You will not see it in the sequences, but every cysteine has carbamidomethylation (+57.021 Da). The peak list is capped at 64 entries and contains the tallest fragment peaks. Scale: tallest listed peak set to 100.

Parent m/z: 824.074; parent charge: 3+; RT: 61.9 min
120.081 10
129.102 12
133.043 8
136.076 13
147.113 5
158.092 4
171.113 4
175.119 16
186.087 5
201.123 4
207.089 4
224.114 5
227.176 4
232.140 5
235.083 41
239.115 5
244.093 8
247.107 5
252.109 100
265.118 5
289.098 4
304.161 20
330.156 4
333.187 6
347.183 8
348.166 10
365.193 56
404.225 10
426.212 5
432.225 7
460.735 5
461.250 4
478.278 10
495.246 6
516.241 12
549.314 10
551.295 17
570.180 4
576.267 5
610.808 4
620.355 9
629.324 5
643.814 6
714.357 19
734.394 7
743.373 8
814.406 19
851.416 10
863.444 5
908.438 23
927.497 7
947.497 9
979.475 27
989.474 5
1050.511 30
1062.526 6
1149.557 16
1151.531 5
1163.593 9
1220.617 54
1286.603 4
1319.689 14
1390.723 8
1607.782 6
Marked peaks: [(120.081, "Imm-F"), (133.043, "Imm-C(cam)"), (136.076, "Imm-Y"), (158.092, "y1-NH3"), (171.113, "internal-AV"), (175.119, "y1"), (186.087, "internal-AN"), (224.114, "a2"), (227.176, "internal-II"), (232.140, "y2"), (235.083, "b2-NH3"), (244.093, "internal-NE"), (252.109, "b2"), (289.098, "internal-GCA"), (333.187, "y3"), (347.183, "b3-H2O"), (348.166, "b3-NH3"), (365.193, "b3"), (404.225, "y4"), (426.212, "y7²⁺"), (432.225, "b8²⁺"), (460.735, "b9²⁺"), (461.250, "b4-NH3"), (478.278, "b4"), (549.314, "b5"), (551.295, "y5"), (576.267, "b11²⁺"), (610.808, "y12²⁺"), (620.355, "b6"), (714.357, "y6"), (734.394, "b7"), (851.416, "y7"), (863.444, "b8"), (908.438, "y8"), (979.475, "y9"), (1050.511, "y10"), (1151.531, "b11"), (1163.593, "y11"), (1220.617, "y12"), (1319.689, "y13"), (1390.723, "y14"), (1607.782, "y16")]
Top hit: NHIIAANEGCAVGLAAGHYFATGR
Match probability: 0.99
Runners-up: nothing close
Molecular formula: C107H164N34O32S; Calculated monoisotopic mass: 2469.1972 Da; Explained intensity: 78%; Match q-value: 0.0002; Species: Treponema denticola; Neutral mass: 2469.200 Da; Order taken from the database: N1-H2

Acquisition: Species: Treponema denticola ATCC 35405. Sample details: strain: ATCC 35405. For digestion, trypsin was used. Mass spectrometer: Q Exactive.